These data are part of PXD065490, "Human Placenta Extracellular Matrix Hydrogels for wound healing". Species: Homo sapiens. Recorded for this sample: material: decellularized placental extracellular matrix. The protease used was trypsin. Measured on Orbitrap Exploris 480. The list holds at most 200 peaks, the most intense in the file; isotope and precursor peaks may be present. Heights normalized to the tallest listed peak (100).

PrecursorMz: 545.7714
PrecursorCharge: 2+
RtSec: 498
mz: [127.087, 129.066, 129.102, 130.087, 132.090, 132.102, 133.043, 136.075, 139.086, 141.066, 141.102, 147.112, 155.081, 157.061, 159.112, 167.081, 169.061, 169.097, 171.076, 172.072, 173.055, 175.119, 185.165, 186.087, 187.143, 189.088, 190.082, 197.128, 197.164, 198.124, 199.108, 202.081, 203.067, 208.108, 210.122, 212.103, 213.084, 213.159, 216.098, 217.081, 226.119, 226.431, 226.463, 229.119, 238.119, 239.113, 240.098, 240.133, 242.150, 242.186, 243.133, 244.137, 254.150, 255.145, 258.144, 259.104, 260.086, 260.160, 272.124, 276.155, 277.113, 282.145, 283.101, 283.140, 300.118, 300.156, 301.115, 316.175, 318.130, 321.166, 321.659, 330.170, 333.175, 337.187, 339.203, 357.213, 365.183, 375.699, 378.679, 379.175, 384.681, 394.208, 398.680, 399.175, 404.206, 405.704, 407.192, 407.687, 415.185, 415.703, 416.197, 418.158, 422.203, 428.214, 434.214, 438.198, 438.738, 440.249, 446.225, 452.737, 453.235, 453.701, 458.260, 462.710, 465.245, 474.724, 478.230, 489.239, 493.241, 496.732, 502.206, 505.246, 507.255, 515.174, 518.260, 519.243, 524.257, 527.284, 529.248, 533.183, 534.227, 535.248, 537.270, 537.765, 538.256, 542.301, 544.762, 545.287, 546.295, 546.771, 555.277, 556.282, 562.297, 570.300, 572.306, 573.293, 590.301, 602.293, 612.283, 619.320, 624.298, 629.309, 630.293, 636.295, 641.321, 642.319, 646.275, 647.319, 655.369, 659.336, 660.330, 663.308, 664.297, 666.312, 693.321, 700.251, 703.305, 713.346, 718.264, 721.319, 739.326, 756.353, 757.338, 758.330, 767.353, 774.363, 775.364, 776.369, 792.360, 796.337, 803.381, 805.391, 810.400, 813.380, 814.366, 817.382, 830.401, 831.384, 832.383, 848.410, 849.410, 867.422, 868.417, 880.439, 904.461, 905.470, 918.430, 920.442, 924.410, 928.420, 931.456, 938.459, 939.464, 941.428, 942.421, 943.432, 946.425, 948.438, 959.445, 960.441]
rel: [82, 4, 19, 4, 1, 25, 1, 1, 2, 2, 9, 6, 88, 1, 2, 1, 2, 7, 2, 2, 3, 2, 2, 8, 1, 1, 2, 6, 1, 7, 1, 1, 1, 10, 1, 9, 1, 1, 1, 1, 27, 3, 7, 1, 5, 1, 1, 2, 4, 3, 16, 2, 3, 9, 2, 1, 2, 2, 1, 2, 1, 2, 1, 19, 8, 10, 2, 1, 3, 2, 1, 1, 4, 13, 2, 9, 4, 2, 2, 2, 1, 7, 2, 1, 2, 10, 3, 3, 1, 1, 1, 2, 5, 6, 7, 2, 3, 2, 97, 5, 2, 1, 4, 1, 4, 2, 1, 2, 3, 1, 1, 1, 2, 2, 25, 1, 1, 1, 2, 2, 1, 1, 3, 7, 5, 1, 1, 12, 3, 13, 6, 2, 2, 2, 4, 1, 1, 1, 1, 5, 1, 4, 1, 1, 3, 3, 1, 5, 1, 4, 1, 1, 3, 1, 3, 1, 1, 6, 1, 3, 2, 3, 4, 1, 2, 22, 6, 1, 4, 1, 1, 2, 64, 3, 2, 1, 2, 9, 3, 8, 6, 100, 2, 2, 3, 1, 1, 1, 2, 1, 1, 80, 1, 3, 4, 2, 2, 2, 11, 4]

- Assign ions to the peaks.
  132.10 y1, 242.15 y2-H2O, 242.19 b2, 243.13 y2-NH3, 244.14 y2-NH3 iso1, 260.16 y2, 300.16 y3-NH3, 321.17 b6-H2O^2+, 321.66 b6-NH3^2+, 330.17 b6^2+, 339.20 b3-H2O, 357.21 b3, 378.68 b7-H2O^2+, 379.18 b7-NH3^2+, 407.19 b8-H2O^2+, 415.19 y4-NH3, 416.20 b8^2+, 440.25 b4-H2O, 458.26 b4, 519.24 y5, 555.28 b5-NH3, 556.28 b5-NH3 iso1, 572.31 b5, 641.32 b6-H2O, 659.34 b6, 756.35 b7-H2O, 757.34 b7-NH3, 774.36 b7, 775.36 b7 iso1, 776.37 b7 iso2, 813.38 b8-H2O, 831.38 b8, 832.38 b8 iso1, 941.43 b9-H2O, 942.42 b9-NH3, 943.43 b9-NH3 iso1, 959.45 b9, 960.44 b9 iso1

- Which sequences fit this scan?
  #1 KLDTNSDGQL - 99%